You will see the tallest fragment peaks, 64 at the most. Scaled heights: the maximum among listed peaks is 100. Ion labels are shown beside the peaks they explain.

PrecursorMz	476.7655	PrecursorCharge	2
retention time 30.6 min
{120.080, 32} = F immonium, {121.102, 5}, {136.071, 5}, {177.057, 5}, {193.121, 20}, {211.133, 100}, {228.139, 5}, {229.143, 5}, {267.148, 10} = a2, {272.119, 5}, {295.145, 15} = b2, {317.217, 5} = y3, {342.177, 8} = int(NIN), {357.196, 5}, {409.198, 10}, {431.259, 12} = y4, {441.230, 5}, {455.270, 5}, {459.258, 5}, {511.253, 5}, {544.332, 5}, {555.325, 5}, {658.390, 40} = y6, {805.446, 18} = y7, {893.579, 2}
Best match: FFNINIGK
How sure: 98%
Formula: C46H69N11O11; Intensity explained: 42%; Species: Cicer arietinum; Observed mass: 951.516 Da

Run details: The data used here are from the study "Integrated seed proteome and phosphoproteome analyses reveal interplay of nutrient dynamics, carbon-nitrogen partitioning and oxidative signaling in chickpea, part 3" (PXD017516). Organism(s): Cicer arietinum. The enzyme used for digestion was trypsin. Spectra from TripleTOF 6600.